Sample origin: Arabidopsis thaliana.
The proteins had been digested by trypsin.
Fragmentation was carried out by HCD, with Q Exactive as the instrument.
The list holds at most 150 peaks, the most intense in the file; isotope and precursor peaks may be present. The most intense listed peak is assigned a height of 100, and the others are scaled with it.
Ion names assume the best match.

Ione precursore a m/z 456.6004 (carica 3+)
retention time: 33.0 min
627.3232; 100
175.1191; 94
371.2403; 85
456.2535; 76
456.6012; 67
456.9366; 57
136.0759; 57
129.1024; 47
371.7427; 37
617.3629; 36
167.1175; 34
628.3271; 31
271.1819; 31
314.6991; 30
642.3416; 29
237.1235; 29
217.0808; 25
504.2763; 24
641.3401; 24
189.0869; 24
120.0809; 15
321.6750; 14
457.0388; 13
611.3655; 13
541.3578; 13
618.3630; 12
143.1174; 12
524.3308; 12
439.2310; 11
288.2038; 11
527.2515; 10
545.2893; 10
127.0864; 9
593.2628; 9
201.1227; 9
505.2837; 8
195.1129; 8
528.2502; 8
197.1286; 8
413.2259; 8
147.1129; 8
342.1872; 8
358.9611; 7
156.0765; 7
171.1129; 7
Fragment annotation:
  175.1191 y1
  541.3578 y4
  271.1819 y4++
  314.6991 y5++
  371.2403 y6++
  342.1872 b2
  413.2259 b3
  627.3232 b5
  524.3308 y4-NH3
  611.3655 y5-NH3
  456.6012 precursor+++
  143.1174 internal AV-CO
  171.1129 internal AV
  201.1227 internal IS
  371.7427 y6++ isotope
  456.9366 precursor+++ isotope
  628.3271 b5 isotope
Candidate: [Carbamidomethyl]-RQAVDISPLRR
Chance of being right: 70%
Close rivals: nothing close